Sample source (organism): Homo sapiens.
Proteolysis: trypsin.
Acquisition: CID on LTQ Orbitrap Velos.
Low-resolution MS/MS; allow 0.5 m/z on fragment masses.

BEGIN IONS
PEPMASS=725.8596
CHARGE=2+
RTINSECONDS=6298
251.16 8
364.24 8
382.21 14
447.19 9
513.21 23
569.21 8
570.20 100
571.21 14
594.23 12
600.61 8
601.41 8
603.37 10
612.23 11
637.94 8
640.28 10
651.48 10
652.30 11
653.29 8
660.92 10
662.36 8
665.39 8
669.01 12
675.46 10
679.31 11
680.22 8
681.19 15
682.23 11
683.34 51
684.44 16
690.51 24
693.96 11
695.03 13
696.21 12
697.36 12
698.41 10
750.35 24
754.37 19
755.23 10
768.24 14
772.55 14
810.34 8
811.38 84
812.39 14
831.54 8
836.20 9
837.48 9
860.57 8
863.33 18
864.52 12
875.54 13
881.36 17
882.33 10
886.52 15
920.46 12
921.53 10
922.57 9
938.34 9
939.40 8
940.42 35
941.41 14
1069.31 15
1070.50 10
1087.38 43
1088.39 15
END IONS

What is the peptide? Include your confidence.
SYIFEGALGMSNR[+6.0201]
Chance of being right: 99%

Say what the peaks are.
251.16 b2, 382.21 y3, 513.21 y4, 570.20 y5, 571.21 y5 isotope, 600.61 y11^2+, 612.23 a5, 640.28 b5, 679.31 b6-H2O, 683.34 y6, 684.44 y6 isotope, 697.36 b6, 750.35 b7-H2O, 754.37 y7, 755.23 y7 isotope, 768.24 b7, 811.38 y8, 812.39 y8 isotope, 863.33 b8-H2O, 864.52 b8-H2O isotope, 881.36 b8, 882.33 b8 isotope, 920.46 b9-H2O, 938.34 b9, 940.42 y9, 941.41 y9 isotope, 1087.38 y10, 1088.39 y10 isotope